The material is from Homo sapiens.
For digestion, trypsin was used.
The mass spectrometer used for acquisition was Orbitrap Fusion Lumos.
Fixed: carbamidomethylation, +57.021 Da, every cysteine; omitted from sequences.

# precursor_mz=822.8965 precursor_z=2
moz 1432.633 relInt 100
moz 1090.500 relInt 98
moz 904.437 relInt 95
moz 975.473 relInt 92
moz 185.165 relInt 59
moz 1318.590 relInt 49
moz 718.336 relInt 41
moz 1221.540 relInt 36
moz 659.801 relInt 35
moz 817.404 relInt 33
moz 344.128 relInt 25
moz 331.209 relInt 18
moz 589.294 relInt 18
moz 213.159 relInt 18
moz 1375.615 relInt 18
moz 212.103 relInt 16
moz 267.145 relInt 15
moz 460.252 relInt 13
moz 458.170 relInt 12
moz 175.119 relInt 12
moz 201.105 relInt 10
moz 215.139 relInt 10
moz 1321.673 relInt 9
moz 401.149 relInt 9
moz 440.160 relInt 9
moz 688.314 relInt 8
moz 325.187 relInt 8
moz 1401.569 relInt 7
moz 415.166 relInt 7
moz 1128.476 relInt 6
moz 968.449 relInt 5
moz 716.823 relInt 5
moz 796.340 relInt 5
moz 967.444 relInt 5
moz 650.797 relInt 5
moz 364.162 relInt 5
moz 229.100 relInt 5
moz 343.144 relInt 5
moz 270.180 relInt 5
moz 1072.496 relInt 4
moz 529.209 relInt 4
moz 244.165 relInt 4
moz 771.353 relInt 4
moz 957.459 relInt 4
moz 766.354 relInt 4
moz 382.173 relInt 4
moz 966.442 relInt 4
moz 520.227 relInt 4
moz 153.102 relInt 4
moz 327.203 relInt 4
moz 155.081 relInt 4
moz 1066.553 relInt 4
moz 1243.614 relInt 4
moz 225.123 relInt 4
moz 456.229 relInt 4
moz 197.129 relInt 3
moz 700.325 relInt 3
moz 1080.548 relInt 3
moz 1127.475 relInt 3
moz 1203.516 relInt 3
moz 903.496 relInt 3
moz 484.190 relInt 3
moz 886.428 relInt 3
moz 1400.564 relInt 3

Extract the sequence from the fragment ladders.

The precursor at m/z 822.8965, charge 2+, has a neutral mass of 1643.778 Da.

y ladder, read from the C-terminal end, beginning with water plus a proton (19.018):
y1 175.119: +156.101 = R
y ion 331.209: +156.090 = perhaps R, or G + V (order unknown)
y ion 460.252: +129.043 = E
y ion 589.294: +129.042 = E
y ion 718.336: +129.042 = E
y ion 817.404: +99.068 = V
y ion 904.437: +87.033 = S
y ion 975.473: +71.036 = A
y ion 1090.500: +115.027 = D
y ion 1221.540: +131.040 = M
y ion 1318.590: +97.050 = P
y ion 1375.615: +57.025 = G
y ion 1432.633: +57.018 = G
Gap between the last y ion and the whole peptide (MH+): 212.15 = perhaps L/I + V (order unknown)

The b series is read from the N-terminus and starts from a proton (1.007):
b2 213.159: +212.152 = perhaps L/I + V (order unknown)
b3 270.180: +57.021 = G
b4 327.203: +57.023 = G

These steps get as far as <212.152>GGPMDASVEEE<156.090>R, leaving the gaps open.

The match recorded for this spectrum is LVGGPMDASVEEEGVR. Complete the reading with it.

LV weighs 212.152, for the gap of 212.152.
GV weighs 156.090, for the gap of 156.090.
Total: 1643.782 Da calculated, 1643.778 Da from the precursor.

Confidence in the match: almost certain
Ion assignments: 155.081 -> int GP, 175.119 -> y1, 185.165 -> a2, 201.105 -> int PM-CO, 212.103 -> int GGP, 213.159 -> b2, 229.100 -> int PM, 270.180 -> b3, 327.203 -> b4, 331.209 -> y3, 343.144 -> int GGPM, 344.128 -> int PMD, 401.149 -> int GPMD, 415.166 -> int PMDA, 460.252 -> y4, 589.294 -> y5, 650.797 -> y12-H2O++, 659.801 -> y12++, 688.314 -> y13++, 700.325 -> y6-H2O, 716.823 -> y14++, 718.336 -> y6, 766.354 -> y15++, 817.404 -> y7, 886.428 -> y8-H2O, 904.437 -> y8, 957.459 -> y9-H2O, 975.473 -> y9, 1072.496 -> y10-H2O, 1090.500 -> y10, 1221.540 -> y11, 1318.590 -> y12, 1375.615 -> y13, 1432.633 -> y14